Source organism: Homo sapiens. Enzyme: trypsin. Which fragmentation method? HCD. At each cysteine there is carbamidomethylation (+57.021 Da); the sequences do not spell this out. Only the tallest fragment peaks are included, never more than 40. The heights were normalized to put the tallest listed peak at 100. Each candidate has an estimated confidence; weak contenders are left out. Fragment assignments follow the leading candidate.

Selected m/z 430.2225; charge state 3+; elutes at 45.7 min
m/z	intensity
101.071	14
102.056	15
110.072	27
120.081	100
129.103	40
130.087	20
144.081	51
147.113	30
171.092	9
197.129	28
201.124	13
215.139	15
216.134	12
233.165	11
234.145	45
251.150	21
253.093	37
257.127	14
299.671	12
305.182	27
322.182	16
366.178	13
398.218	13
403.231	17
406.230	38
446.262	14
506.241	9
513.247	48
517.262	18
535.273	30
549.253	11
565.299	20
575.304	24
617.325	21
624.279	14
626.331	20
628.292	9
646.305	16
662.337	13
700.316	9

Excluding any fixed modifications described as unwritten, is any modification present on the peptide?
Negative.

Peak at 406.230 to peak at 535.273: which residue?
Observed 129.043, residue mass 129.043, matched to glutamate (E).

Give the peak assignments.
imm(Q) (101.07) | imm(E) (102.06) | imm(H) (110.07) | imm(F) (120.08) | y1-H2O (129.10) | y1-NH3 (130.09) | y1 (147.11) | y2-H2O (216.13) | a2 (233.17) | y2 (234.15) | int(LH) (251.15) | int(HD) (253.09) | b4 2+ (257.13) | y3 (305.18) | int(LHD) (366.18) | b3 (398.22) | y4 (406.23) | y9-NH3 2+ (506.24) | b4 (513.25) | y5-H2O (517.26) | y5 (535.27) | b5 (626.33) | y6-NH3 (646.31)

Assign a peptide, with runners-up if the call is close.
FLHDLQETASK [99%]

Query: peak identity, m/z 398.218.
m/z 398.218 = b3; the first 3 residues (FLH), charge 1+.

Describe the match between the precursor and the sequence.
Against the calculated m/z of 430.2226, the error is -0.2 ppm.

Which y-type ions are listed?
y1, y2, y3, y4 and y5.

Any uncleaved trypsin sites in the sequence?
It has none.